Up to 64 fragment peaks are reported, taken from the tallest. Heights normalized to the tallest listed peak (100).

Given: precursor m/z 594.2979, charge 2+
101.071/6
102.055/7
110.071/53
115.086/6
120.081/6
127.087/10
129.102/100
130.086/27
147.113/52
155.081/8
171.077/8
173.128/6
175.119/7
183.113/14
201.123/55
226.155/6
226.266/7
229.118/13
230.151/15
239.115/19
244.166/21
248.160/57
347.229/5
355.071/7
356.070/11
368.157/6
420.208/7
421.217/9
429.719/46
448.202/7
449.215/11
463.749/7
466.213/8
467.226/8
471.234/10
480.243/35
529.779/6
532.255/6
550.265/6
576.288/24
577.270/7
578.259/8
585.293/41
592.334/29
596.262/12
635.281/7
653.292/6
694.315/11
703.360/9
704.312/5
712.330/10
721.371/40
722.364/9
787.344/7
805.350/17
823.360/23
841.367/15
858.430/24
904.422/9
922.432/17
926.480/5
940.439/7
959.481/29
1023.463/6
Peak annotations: y(1) 147.11; y(2) 248.16; y(3) 347.23; y(6) 592.33; y(7) 721.37; y(8) 858.43; y(8)++ 429.72; y(9) 959.48; y(9)++ 480.24; y(10)++ 529.78; b(2) 229.12; b(4) 467.23; b(5) 596.26; b(6) 653.29; b(8) 841.37; b(9) 940.44; y(1)-H2O 129.10; y(1)-NH3 130.09; y(2)-H2O 230.15; y(7)-H2O 703.36; y(9)-H2O++ 471.23; b(4)-H2O 449.22; b(5)-H2O 578.26; b(6)-H2O 635.28; b(8)-H2O 823.36; b(9)-H2O 922.43; a(1) 102.06; a(2) 201.12; precursor-H2O++ 585.29; int TH 239.12; int THE 368.16; immonium H 110.07
Call: EVTHEGSTVTK
Posterior probability: 0.99
Error: -1.5 ppm; Explained intensity: 74%; Backbone bonds with an ion: 9 of 10; Termini: one end was not made by the enzyme; Order not fixed by the main ion series: S7-T8

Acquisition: Proteins were cut into peptides with trypsin. Recorded on Orbitrap Exploris 480.